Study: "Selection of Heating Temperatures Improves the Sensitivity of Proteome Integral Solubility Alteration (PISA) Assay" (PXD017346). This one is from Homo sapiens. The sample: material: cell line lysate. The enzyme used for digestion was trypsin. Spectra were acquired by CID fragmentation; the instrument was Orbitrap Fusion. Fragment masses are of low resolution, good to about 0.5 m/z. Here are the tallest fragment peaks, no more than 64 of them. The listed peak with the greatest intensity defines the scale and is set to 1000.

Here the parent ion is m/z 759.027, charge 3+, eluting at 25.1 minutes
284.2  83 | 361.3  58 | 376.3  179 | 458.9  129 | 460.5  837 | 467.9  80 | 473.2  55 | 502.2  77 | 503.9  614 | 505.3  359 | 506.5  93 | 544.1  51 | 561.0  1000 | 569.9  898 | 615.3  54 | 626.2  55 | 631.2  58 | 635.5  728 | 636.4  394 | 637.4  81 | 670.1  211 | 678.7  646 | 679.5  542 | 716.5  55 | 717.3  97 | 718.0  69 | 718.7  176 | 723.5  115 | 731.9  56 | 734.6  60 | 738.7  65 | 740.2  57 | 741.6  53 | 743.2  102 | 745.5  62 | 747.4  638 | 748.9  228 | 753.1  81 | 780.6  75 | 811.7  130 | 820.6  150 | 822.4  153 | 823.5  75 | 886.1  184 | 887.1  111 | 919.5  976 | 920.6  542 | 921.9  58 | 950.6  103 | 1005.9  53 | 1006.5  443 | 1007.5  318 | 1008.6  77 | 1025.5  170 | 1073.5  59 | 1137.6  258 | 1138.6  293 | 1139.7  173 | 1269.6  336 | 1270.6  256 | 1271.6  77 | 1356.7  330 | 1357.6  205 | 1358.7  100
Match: [TMT6plex]-MVGSC[Carbamidomethyl]C[Carbamidomethyl]TIMSPGEMEK[TMT6plex]
Estimated confidence: very high, 99%
PTMs: a TMT 6/10/11-plex tag on the N-terminus, carbamidomethylation on C5, carbamidomethylation on C6 and a TMT 6/10/11-plex tag on K16
Molecular formula: C87[13C]8H161N21[15N]2O30S5
Bonds covered: 9 of 15
Species: Homo sapiens
Precursor neutral mass: 2274.059 Da
Residues whose order the peaks leave open: V2-T7, G12-E13
Marked peaks: b8-H2O 2+ 561.0; y6 919.5; b8 2+ 569.9; y6 2+ or b2 460.5; b9 2+ 635.5; b10 2+ 678.7; y7 2+ 503.9; y6 M+1 920.6; y7 1006.5; y3 636.4; y2 505.3; b9 1269.6; b10 1356.7; y7 M+1 1007.5; b8 1138.6; y8 1137.6; b9 M+1 1270.6; b10-H2O 2+ 670.1; b10 M+1 1357.6; b14 2+ 886.1; y1 376.3; b8 M+1 1139.7; b7 1025.5; y5 822.4; b13 2+ 820.6; b15 2+ 950.6; y2 M+1 506.5; y3 M+1 637.4; precursor-H2O 3+ 753.1; y5 M+1 823.5; b1 361.3